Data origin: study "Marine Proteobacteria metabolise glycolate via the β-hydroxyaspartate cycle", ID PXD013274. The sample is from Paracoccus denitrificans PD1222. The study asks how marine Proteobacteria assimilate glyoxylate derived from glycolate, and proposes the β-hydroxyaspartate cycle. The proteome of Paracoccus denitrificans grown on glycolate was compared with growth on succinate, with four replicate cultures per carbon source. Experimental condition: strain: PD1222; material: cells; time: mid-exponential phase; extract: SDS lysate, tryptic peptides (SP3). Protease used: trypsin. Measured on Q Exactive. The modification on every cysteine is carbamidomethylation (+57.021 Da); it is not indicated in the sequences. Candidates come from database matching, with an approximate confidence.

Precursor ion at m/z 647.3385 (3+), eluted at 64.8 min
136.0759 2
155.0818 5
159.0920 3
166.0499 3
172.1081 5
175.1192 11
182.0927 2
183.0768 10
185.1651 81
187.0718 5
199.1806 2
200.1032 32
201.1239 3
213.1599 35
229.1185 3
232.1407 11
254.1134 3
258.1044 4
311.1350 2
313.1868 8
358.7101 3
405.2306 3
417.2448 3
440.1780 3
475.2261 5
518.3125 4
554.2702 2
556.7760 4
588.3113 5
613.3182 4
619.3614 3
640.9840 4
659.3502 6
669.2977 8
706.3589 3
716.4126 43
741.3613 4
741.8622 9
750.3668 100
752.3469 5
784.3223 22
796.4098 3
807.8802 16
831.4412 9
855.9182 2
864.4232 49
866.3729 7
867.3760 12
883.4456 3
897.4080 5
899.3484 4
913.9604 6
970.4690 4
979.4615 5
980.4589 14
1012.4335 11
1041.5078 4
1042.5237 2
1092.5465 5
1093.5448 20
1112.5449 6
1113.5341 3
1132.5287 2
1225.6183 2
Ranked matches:
#1 LVIDPNRGEDDPTLVMR (very high, 99%)
Mods: none | Elemental formula: C82H138N24O28S | Monoisotopic mass: 1938.9833 Da | Mass error: +5.3 ppm | Bonds covered: 11 of 16 | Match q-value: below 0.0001 | Source protein: N-formylglutamate amidohydrolase (Pden_2277, A1B4C5) | Species: Paracoccus denitrificans | Measured neutral mass: 1938.994 Da | Residues the ladder does not order: P5-R7, G8-D10, V15-M16
Assigned peaks: 175.1192 -> y1, 185.1651 -> a2, 187.0718 -> int(GE), 201.1239 -> int(ID-CO), 213.1599 -> b2, 229.1185 -> int(ID), 358.7101 -> y6(2+), 405.2306 -> y3, 518.3125 -> y4, 554.2702 -> int(PNRGE), 619.3614 -> y5, 669.2977 -> int(PNRGED), 716.4126 -> y6, 741.3613 -> y13-H2O(2+), 741.8622 -> y13-NH3(2+), 750.3668 -> y13(2+), 807.8802 -> y14(2+), 831.4412 -> y7, 855.9182 -> y15-NH3(2+), 864.4232 -> y15(2+), 883.4456 -> b16(2+), 913.9604 -> y16(2+), 1132.5287 -> y10